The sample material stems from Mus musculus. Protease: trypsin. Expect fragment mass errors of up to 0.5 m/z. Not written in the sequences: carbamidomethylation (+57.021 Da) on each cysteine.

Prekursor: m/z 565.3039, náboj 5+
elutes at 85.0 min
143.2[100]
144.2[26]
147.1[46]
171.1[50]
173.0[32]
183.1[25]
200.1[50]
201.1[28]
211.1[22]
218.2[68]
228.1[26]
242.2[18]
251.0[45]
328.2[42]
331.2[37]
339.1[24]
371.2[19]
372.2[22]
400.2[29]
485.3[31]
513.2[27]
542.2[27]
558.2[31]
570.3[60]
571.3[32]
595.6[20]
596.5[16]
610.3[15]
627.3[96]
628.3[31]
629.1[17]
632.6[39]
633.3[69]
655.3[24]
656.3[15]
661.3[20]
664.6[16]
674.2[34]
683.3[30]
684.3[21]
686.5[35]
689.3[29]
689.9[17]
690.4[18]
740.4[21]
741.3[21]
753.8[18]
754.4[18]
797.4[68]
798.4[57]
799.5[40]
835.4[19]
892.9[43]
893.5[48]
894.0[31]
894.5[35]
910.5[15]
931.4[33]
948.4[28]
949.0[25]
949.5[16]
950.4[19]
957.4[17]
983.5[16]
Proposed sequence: AVNREINLQDYEGHQKQLQQVIAK (very strong, 99%)
Modifications: none
Elemental formula: C122H200N38O39
Error: -0.1 ppm
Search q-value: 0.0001
Neutral mass: 2821.483 Da
Residues whose order the peaks leave open: A1-V2, N3-E5, G13-Q17, Q20-V21
Fragment assignments: {"a2 or b3++": 143.2, "b7": 797.4, "y2": 218.2, "b5": 570.3, "b2": 171.1, "y2-H2O": 200.1, "y1": 147.1, "y15++": 892.9, "y7": 799.5, "y3": 331.2, "y6": 686.5, "y5": 558.2, "b6": 683.3, "y7++": 400.2, "y12++": 689.3, "a5": 542.2, "a6": 655.3, "y15+++": 595.6, "y14++": 835.4, "y13++": 753.8, "y16++": 957.4, "b8": 910.5}